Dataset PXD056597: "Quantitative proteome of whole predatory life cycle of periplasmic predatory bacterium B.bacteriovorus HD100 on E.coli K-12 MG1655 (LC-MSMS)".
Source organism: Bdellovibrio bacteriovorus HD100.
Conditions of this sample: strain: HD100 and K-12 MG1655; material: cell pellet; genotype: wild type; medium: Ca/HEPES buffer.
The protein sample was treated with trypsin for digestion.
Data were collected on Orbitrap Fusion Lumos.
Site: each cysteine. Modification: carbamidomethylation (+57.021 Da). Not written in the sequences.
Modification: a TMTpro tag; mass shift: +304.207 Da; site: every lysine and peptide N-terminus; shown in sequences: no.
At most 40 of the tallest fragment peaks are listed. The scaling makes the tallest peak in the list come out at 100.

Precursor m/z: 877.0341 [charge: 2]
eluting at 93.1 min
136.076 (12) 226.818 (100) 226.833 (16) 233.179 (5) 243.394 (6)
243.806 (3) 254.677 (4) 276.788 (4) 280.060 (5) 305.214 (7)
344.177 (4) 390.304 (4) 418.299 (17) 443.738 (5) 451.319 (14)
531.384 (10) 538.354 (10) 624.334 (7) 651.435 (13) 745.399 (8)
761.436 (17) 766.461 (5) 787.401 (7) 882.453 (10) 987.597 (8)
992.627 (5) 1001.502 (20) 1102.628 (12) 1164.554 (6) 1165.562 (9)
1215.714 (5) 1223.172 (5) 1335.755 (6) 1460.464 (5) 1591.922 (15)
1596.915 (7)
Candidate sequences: {"IIDDILDLSK": "favoured", "LIDDILDISK": "outside chance", "LIDDILDLSK": "outside chance"}
I/L variants: identical fragment masses.
Measured neutral mass: 1752.054 Da
Peak annotations, assuming the first: intact tag 305.214, a1 390.304, b1 418.299, y1 451.319, b2 531.384, y2 538.354, y3 651.435, b4 761.436, y4 766.461, b6 987.597, y6 992.627, b7 1102.628, b8 1215.714, y9 1335.755